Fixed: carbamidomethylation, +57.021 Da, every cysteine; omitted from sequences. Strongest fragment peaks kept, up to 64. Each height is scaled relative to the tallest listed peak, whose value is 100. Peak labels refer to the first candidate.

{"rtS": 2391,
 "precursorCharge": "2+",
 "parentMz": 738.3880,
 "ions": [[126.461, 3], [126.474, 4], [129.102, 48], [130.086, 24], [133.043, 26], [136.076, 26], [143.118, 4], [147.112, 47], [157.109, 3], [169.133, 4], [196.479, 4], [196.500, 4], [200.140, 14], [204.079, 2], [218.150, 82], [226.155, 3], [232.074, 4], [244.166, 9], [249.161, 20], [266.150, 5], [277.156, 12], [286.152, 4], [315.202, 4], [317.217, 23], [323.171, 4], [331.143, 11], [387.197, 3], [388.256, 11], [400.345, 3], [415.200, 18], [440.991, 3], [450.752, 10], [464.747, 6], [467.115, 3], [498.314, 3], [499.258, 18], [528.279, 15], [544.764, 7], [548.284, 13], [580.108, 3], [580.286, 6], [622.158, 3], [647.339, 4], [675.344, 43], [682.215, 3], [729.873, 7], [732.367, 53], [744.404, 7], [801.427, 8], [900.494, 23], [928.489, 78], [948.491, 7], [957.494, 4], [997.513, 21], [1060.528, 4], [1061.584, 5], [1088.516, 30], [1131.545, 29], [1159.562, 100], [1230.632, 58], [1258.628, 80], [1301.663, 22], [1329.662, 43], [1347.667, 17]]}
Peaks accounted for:
147.112 → y1
218.150 → y2
317.217 → y3
388.256 → y4
548.284 → y5
744.404 → y7
801.427 → y8
948.491 → y9
1061.584 → y10
286.152 → b2
415.200 → b3
528.279 → b4
675.344 → b5
732.367 → b6
928.489 → b8
464.747 → b8²⁺
1088.516 → b9
544.764 → b9²⁺
1159.562 → b10
580.286 → b10²⁺
1258.628 → b11
1329.662 → b12
129.102 → y1-H2O
130.086 → y1-NH3
200.140 → y2-H2O
1301.663 → y12-H2O
387.197 → a3
900.494 → a8
1060.528 → a9
1230.632 → a11
729.873 → p-NH3²⁺
204.079 → internal-CA-CO
232.074 → internal-CA
331.143 → internal-VCA
133.043 → immonium C(cam)
Best candidate: REEIFGPVCAVAK (prob. 0.99)
Modifications: only the fixed ones; Molecular formula: C65H106N18O19S; Error: +0.8 ppm; Matched intensity: 80%; Cleavages seen: 10 of 12; Source protein: Aldehyde dehydrogenase (SMACR_08869, A0A8S8ZEQ2); Observed mass: 1474.761 Da; Peptide ends: one end was not made by the enzyme

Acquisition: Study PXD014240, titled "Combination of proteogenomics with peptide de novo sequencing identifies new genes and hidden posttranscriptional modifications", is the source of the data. Sampled organism(s): Sordaria macrospora. Experimental condition: strain: R19027 (wild type); genotype: wild type; genome: PRJNA391581; material: mycelium; time: 7 days; medium: BMM liquid medium; method: trypsin digestion, pH 8. Proteins were proteolysed with trypsin.